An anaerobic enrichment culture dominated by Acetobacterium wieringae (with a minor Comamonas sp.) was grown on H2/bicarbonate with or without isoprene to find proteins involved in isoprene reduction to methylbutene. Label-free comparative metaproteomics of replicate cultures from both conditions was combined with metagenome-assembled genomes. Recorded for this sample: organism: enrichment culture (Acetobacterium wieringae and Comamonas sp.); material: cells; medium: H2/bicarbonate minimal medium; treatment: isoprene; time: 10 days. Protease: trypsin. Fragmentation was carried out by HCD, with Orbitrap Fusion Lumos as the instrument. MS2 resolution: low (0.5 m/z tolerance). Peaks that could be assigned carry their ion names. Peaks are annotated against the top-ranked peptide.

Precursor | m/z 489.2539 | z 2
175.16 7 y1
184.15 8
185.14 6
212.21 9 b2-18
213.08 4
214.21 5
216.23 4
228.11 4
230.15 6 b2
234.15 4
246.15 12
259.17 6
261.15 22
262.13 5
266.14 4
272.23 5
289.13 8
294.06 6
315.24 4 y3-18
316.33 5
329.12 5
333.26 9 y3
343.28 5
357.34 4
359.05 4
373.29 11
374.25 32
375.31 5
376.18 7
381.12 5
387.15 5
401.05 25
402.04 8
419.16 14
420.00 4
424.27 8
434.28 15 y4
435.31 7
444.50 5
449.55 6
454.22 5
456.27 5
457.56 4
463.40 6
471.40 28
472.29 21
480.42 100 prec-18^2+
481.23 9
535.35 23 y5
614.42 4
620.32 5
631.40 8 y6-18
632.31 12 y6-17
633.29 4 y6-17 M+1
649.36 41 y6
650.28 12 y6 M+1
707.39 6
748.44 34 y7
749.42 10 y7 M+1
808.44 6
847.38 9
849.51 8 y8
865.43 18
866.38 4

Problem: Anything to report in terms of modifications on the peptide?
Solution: No, none to report.

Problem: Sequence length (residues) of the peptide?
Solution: A total of 9 residues.

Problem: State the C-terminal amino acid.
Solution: R = arginine.

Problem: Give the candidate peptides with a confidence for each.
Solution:
1) QTVNTTASR, confident, 99%

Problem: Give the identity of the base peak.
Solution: The peak at m/z 480.42 is assigned to prec-18^2+, which represents the whole peptide after loss of water.

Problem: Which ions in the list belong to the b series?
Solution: b2.

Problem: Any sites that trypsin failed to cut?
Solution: Missed cleavages: none.

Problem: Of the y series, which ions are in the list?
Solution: y1, y3, y4, y5, y6, y7 and y8.